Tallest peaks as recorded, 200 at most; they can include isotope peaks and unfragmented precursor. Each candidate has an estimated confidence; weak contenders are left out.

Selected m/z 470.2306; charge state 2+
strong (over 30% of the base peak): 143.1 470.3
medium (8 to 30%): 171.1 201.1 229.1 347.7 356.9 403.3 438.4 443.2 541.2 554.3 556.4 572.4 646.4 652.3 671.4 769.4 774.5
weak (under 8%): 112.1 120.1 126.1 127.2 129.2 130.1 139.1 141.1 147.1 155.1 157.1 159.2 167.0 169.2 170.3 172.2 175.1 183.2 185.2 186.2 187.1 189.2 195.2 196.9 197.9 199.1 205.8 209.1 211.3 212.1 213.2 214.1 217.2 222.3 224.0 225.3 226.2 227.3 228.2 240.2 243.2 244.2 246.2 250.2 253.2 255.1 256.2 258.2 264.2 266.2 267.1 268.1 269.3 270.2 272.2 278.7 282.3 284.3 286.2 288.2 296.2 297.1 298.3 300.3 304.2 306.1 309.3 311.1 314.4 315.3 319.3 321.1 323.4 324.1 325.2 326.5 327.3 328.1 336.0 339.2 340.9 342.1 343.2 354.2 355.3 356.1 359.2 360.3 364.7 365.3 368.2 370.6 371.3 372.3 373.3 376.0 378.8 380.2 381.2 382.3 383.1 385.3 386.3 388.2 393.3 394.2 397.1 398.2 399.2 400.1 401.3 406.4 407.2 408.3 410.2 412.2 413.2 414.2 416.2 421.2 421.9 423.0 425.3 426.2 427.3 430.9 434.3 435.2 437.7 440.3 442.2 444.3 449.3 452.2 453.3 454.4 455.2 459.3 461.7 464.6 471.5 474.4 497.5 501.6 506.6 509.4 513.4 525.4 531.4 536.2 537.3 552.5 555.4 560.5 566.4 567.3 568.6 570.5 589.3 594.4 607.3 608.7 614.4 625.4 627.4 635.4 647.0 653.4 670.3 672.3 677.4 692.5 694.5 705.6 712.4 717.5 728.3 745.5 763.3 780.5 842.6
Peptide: GLVEGAS[Phospho]VK (99%)
Modifications: phosphorylation on S7
Elemental formula: C37H67N10O16P
Theoretical neutral mass: 938.4474 Da
Precursor mass error: -0.8 ppm
Matched intensity: 29%
Protein: Nestin (NES, P48681)
Protein positions: 1024-1032
Taxon: Homo sapiens
Fragment assignments: a2 at 143.1, y1 at 147.1, b2 at 171.1, y2-NH3 at 229.1, y2 at 246.2, b3 at 270.2, y3-H3PO4 at 315.3, y7^2 at 385.3, y4-H3PO4 at 386.3, y3 at 413.2, y5-H3PO4 at 443.2, y5-H3PO4 iso1 at 444.3, y5 at 541.2, y6-H3PO4 at 572.4, y6-H2O at 652.3, y6-H2O iso1 at 653.4, y6 at 670.3, y7-H3PO4 at 671.4, y7-H3PO4 iso1 at 672.3, y7 at 769.4

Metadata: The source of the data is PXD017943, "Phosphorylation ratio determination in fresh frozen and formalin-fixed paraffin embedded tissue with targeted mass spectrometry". The sample derives from Homo sapiens. Experimental condition: material: fresh frozen brain tissue; clinical group: glioblastoma multiforme. Spectrometer: Orbitrap Fusion Lumos. MS2 resolution: low (0.5 m/z tolerance).